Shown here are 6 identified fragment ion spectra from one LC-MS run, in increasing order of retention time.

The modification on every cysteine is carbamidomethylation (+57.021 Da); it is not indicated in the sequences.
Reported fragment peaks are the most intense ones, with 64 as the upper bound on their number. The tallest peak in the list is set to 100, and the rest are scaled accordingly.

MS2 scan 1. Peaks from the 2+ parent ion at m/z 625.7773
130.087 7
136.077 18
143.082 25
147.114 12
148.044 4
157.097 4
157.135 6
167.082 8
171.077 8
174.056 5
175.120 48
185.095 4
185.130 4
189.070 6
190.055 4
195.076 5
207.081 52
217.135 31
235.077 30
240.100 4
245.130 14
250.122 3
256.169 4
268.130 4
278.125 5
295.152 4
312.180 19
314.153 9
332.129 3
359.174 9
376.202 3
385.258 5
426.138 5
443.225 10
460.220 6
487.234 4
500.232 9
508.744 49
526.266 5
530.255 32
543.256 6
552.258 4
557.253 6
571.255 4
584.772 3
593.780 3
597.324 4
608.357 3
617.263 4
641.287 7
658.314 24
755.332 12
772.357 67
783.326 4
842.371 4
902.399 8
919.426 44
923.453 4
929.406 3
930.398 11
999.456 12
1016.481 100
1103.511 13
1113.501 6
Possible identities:
1. M[+15.9949]SPFNQSMHR, probability 99%
Elemental formula: C51H79N17O16S2; Cleavages seen: 9 of 9; Taxon: Bombyx mori
Fragment annotation:
m/z 157.097: int. SP-28
m/z 167.082: int. SP-18
m/z 171.077: b2-64
m/z 175.120: y1
m/z 185.095: int. SP
m/z 207.081: a2
m/z 217.135: int. PF-28
m/z 235.077: b2
m/z 245.130: int. PF
m/z 268.130: b3-64
m/z 295.152: y2-17
m/z 312.180: y2
m/z 332.129: b3
m/z 359.174: int. PFN
m/z 443.225: y3
m/z 460.220: y7(2+)
m/z 487.234: int. PFNQ
m/z 500.232: y8-17(2+)
m/z 508.744: y8(2+)
m/z 530.255: y4
m/z 543.256: y9-18(2+)
m/z 552.258: y9(2+)
m/z 593.780: precursor-64(2+)
m/z 617.263: precursor-17(2+)
m/z 641.287: y5-17
m/z 658.314: y5
m/z 755.332: y6-17
m/z 772.357: y6
m/z 902.399: y7-17
m/z 919.426: y7
m/z 999.456: y8-17
m/z 1016.481: y8
m/z 1103.511: y9

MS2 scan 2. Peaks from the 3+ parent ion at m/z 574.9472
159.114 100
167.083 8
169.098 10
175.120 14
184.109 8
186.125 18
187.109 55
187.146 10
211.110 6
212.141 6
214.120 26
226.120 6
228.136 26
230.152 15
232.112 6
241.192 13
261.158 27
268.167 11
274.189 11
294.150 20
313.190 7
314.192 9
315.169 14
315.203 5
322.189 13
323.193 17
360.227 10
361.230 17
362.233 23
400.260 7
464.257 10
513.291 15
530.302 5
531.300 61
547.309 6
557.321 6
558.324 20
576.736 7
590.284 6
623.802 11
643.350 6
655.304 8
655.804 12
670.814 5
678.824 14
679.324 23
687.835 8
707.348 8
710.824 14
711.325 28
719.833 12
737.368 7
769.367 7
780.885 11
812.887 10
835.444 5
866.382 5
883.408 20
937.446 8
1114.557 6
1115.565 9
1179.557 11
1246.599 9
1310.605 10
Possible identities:
1. VSVQMNNDKNEGLM[+15.9949]K, probability 90%
Elemental formula: C69H119N21O26S2; Cleavages seen: 6 of 14
Fragment annotation:
m/z 159.114: a2
m/z 169.098: b2-18
m/z 187.109: b2
m/z 230.152: y2-64
m/z 268.167: b3-18
m/z 294.150: y2
m/z 315.169: int. SVQ
m/z 400.260: y4-64
m/z 464.257: y4
m/z 643.350: y6-64
m/z 655.304: y11(2+)
m/z 655.804: y11(2+) 13C
m/z 707.348: y6
m/z 710.824: y12-17(2+)
m/z 835.444: y7
m/z 1114.557: y10-64

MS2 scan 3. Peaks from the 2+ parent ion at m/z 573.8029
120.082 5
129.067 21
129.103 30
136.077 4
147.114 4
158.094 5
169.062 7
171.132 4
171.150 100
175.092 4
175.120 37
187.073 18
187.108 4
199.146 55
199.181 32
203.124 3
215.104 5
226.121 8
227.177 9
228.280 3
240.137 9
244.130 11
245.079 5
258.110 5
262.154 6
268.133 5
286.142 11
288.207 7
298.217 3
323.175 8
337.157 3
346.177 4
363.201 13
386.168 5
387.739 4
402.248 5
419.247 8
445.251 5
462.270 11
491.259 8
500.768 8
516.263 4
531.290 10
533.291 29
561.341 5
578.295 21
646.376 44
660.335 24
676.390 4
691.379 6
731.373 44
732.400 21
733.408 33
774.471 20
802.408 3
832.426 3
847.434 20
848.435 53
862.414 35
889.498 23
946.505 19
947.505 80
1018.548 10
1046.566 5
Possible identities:
1. GAEDKLNMIR, probability 99%
Elemental formula: C47H83N15O16S; Cleavages seen: 8 of 9; Taxon: Bombyx mori
Fragment annotation:
m/z 129.067: b2
m/z 158.094: y1-17
m/z 175.120: y1
m/z 258.110: b3
m/z 288.207: y2
m/z 387.739: y6(2+)
m/z 419.247: y3
m/z 445.251: y7(2+)
m/z 500.768: y8-18(2+)
m/z 516.263: y4-17
m/z 533.291: y4
m/z 646.376: y5
m/z 774.471: y6
m/z 889.498: y7
m/z 1018.548: y8
Further peaks fit a co-eluting peptide: EGVMAEENLR (2+), giving b2 187.073, b3 286.142, y3 402.248, y4 531.290, y5 660.335, y6 731.373, y7 862.414

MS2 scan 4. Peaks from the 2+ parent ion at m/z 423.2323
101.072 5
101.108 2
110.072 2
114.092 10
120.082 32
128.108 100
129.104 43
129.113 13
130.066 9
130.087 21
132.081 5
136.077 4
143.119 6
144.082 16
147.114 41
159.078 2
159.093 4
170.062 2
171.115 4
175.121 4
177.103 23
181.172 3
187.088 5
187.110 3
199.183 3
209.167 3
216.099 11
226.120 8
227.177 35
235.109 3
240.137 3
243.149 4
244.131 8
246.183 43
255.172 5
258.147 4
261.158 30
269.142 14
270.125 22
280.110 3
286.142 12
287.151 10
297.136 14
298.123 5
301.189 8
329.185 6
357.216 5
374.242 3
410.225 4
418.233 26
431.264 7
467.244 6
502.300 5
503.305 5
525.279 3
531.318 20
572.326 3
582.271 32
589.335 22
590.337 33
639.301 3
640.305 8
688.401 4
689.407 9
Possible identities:
1. QWLGDVK, probability 90%
Elemental formula: C39H60N10O11; Cleavages seen: 4 of 6; Taxon: Bombyx mori
Fragment annotation:
m/z 101.072: a1
m/z 101.108: immonium K
m/z 129.104: y1-18
m/z 130.087: y1-17
m/z 147.114: y1
m/z 159.093: immonium W
m/z 246.183: y2
m/z 286.142: int. LGD
m/z 287.151: a2
m/z 297.136: b2-18
m/z 298.123: b2-17
m/z 410.225: b3-18
m/z 418.233: y4
m/z 467.244: b4-18
m/z 531.318: y5
m/z 582.271: b5-18

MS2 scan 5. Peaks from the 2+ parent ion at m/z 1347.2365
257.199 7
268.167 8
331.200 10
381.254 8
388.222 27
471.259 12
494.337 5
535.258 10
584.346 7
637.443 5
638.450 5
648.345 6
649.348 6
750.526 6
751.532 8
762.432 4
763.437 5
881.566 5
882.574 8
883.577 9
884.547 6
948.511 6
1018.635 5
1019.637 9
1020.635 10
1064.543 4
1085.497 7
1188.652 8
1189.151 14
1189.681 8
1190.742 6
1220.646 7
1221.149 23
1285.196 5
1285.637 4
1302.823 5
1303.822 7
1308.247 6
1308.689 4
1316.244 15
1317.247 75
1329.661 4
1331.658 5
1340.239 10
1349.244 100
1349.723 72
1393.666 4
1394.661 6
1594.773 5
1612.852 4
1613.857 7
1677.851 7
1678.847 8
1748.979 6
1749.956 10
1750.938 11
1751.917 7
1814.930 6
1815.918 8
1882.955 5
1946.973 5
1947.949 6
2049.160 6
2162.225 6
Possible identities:
1. KKPVALLMHGLLGSADDWLLM[+15.9949]GPSK, probability 90%
Elemental formula: C122H201N31O33S2; Cleavages seen: 9 of 24; Taxon: Bombyx mori
Fragment annotation:
m/z 257.199: b2
m/z 331.200: y3
m/z 388.222: y4
m/z 471.259: y5-64
m/z 535.258: y5
m/z 584.346: y6-64
m/z 637.443: b6
m/z 648.345: y6
m/z 750.526: b7
m/z 881.566: b8
m/z 1018.635: b9

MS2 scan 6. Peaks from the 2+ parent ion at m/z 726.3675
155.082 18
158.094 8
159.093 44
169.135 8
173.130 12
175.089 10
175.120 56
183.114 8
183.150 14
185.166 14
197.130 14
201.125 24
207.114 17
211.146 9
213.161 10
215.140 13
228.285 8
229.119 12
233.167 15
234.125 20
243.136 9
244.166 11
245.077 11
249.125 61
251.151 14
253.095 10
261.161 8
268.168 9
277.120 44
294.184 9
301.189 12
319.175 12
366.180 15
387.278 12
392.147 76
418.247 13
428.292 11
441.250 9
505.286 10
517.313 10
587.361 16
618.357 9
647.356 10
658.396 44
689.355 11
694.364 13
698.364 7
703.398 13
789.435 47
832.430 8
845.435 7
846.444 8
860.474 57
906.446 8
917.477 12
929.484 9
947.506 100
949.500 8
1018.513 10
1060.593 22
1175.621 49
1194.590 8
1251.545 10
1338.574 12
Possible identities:
1. FEDLSAMAAELVR, probability 99%
Elemental formula: C63H102N16O21S; Cleavages seen: 9 of 12
Fragment annotation:
m/z 158.094: y1-17
m/z 173.130: int. LS-28
m/z 175.120: y1
m/z 183.114: int. LS-18
m/z 185.166: int. LV-28
m/z 201.125: int. LS
m/z 213.161: int. LV
m/z 215.140: int. EL-28
m/z 229.119: int. DL
m/z 243.136: int. EL
m/z 245.077: int. ED
m/z 249.125: a2
m/z 277.120: b2
m/z 387.278: y3
m/z 392.147: b3
m/z 587.361: y5
m/z 658.396: y6
m/z 789.435: y7
m/z 860.474: y8
m/z 929.484: y9-18
m/z 947.506: y9
m/z 1060.593: y10
m/z 1175.621: y11

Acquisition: The biological material was derived from Bombyx mori. Experimental condition: material: whole animal; time: egg, freshly laid (white); stage: egg. The protease used was trypsin. Spectra from Orbitrap Exploris 480, fragmentation method HCD.